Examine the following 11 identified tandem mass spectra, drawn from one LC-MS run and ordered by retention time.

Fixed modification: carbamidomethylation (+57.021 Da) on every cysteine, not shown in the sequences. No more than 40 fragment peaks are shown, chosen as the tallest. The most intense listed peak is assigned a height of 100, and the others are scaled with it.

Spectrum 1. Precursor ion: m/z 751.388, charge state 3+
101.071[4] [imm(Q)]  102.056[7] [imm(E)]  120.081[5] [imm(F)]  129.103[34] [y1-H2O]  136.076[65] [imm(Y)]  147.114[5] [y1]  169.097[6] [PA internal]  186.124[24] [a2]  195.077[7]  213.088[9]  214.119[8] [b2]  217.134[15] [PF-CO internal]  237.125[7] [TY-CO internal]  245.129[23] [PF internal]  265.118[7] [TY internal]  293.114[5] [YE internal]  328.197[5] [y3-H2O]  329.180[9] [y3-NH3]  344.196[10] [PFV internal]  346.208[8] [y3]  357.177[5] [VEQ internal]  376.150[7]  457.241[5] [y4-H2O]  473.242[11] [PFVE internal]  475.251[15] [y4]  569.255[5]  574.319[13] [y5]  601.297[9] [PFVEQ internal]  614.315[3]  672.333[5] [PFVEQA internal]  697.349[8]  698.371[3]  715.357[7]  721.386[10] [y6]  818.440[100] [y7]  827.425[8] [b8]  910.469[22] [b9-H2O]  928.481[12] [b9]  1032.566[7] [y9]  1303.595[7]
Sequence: NVKPASTETYETLPFVEQAK (0.99)
Bond coverage: 10 of 19
Order not shown by the fragments: N1-V2, K3-E8, Y10-E11, T12-L13, Q18-A19

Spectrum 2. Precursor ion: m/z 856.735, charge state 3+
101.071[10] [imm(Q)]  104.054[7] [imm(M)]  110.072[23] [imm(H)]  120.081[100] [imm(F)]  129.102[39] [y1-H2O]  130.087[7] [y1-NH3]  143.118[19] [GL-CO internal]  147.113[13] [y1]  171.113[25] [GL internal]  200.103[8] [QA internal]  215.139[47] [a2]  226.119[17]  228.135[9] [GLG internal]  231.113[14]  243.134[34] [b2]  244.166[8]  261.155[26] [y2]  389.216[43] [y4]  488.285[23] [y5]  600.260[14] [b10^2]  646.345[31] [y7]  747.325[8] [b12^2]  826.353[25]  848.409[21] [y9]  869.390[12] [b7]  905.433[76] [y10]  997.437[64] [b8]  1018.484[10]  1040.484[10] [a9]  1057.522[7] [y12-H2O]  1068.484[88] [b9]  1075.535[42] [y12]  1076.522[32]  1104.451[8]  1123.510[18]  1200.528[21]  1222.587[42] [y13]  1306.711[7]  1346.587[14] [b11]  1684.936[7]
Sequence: LEDKDMHQAMFFGLGSDGTVGANK (0.99)
Bond coverage: 14 of 23
Order not shown by the fragments: L1-E2, D3-H7, G13-L14, S16-D17, G18-T19, G21-A22

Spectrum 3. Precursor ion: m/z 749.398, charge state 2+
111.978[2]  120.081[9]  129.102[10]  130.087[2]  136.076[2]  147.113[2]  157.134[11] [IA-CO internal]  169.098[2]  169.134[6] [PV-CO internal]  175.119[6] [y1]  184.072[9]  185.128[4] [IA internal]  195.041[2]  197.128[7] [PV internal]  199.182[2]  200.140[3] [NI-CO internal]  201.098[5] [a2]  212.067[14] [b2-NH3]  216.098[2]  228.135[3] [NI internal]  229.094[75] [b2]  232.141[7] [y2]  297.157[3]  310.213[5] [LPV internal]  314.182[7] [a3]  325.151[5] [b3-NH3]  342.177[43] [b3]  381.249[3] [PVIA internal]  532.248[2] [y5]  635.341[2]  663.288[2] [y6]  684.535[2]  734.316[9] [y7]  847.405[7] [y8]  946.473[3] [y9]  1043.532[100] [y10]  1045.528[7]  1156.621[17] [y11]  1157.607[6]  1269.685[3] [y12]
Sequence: NNILPVIAMGNEGR (0.99)
Bond coverage: 10 of 13
Order not shown by the fragments: G10-E12

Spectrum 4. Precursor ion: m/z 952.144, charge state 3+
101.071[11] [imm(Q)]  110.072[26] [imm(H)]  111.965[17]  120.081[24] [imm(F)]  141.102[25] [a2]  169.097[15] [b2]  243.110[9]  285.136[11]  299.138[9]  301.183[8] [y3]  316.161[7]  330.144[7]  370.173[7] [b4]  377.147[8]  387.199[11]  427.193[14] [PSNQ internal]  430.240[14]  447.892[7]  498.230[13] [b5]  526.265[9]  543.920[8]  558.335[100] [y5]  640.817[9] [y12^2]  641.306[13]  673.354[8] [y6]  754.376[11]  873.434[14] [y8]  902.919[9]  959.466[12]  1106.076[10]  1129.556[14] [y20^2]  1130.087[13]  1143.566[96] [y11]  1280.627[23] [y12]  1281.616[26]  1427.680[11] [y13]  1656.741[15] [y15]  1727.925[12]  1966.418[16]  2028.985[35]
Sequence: APSNQVDILLFNDFHGNVAEDTRPGK (0.90)
Bond coverage: 12 of 25
Order not shown by the fragments: A1-P2, S3-N4, D7-F11, N12-D13, G16-V18, A19-E20, T22-R23, P24-K26

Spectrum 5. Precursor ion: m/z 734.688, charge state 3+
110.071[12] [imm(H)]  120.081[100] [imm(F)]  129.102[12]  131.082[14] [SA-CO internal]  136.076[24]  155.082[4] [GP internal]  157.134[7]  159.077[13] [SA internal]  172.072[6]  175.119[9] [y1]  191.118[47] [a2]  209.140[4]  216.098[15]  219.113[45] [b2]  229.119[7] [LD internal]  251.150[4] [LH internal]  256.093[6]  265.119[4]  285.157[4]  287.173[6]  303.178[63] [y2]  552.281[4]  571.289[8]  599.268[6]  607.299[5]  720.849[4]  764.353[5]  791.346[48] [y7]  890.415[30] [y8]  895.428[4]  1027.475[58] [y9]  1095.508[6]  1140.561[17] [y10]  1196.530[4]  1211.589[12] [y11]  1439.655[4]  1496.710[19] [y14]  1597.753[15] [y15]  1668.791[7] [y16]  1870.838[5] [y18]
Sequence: FALDSATGPMALHVGANMDQR (0.99)
Bond coverage: 12 of 20
Order not shown by the fragments: F1-A2, D4-S5, G8-M10, G15-D19

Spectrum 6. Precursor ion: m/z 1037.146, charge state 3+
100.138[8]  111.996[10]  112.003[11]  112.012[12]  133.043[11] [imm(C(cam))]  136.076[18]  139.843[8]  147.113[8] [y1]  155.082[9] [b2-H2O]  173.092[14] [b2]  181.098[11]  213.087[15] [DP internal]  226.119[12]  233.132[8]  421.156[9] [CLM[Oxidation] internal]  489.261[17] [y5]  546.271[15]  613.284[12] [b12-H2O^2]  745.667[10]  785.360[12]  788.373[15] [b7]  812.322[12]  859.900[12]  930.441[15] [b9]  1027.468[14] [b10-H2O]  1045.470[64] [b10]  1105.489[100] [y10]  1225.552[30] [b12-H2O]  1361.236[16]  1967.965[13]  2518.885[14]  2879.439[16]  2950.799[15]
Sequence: TAMFVHTAADPTVECLM[Oxidation]IPDMCLAAAEK (0.90)
Bond coverage: 7 of 27
Order not shown by the fragments: T1-A2, M3-T7, P11-I18, P19-L23, A24-E27

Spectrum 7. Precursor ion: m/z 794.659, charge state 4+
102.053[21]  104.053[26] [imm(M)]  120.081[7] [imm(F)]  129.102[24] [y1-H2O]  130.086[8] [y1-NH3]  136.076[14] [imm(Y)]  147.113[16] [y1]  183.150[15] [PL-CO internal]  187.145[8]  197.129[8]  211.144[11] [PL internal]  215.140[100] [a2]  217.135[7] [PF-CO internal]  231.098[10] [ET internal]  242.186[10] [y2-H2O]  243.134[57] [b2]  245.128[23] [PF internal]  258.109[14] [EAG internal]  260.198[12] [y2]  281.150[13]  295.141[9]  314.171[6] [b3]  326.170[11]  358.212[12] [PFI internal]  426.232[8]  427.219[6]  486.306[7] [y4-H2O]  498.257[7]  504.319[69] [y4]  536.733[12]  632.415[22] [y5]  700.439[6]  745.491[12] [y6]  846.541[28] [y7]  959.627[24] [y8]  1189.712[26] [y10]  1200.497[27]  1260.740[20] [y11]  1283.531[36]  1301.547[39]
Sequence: LEAGMPLYGHEMNEETLATELTLKPFIK (0.90)
Bond coverage: 11 of 27
Order not shown by the fragments: L1-E2, G4-L17, T19-E20, P25-F26

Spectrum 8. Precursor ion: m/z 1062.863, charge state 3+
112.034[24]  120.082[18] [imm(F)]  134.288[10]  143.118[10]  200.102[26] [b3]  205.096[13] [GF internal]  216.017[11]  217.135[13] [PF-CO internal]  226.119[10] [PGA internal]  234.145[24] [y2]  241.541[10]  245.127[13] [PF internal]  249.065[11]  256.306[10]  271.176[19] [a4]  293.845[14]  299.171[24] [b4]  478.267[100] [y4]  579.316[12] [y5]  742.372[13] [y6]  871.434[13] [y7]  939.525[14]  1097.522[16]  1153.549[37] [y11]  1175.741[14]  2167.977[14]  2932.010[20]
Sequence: GAAVVTTGTVVGFQEGIIDMSGPGAEYTPFSK (0.90)
Bond coverage: 8 of 31
Order not shown by the fragments: G1-A3, V5-S21, G22-A25, P29-F30, S31-K32

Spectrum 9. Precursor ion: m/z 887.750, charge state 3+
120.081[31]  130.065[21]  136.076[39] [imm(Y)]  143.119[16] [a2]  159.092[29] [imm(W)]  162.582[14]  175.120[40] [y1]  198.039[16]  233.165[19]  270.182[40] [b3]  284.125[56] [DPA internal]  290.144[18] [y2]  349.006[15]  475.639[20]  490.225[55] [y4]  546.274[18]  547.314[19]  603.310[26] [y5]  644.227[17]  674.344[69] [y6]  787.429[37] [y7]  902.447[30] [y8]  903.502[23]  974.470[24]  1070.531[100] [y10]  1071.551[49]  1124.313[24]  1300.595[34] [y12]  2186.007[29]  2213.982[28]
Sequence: GLVVNGDDWYEIDDPADLAIAEDR (0.90)
Bond coverage: 10 of 23
Order not shown by the fragments: G1-V3, V4-I12, P15-A16, A21-E22

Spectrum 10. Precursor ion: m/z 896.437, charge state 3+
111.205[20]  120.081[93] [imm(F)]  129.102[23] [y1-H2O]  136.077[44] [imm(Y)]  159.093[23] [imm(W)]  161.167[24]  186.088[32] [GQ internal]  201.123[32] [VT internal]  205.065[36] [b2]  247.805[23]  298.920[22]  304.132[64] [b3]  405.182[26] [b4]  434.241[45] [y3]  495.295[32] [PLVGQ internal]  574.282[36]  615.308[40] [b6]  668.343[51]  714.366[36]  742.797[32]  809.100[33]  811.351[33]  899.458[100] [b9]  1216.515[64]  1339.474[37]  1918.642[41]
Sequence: M[Oxidation]GVTPLVGQIASSDVFYDDLETWK (0.90)
Bond coverage: 6 of 23
Order not shown by the fragments: M1-G2, P5-L6, V7-Q9, I10-E21, T22-K24

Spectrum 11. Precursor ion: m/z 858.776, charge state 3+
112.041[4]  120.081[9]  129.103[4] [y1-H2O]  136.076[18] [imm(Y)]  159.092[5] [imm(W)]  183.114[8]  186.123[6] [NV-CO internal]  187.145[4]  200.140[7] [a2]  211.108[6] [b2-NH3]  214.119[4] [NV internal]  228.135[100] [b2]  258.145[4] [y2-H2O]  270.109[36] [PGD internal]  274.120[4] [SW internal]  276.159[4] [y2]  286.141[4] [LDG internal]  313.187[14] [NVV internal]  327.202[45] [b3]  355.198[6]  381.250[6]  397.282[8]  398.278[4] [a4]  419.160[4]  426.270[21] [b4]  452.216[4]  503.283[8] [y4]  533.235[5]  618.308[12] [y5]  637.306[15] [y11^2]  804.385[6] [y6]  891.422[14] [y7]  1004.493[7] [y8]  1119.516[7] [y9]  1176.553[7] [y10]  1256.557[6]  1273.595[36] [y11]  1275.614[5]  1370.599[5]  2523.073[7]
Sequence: LNVVVLDGYTLNPGDLSWDNLEK (0.99)
Bond coverage: 12 of 22
Order not shown by the fragments: L1-N2, V5-N12, N20-L21, E22-K23

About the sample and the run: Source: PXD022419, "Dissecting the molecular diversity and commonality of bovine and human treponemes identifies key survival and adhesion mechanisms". Conditions of this sample: organism: Treponema pedis; material: cell pellet. The digest was prepared with trypsin. The mass spectrometer used for acquisition was Q Exactive.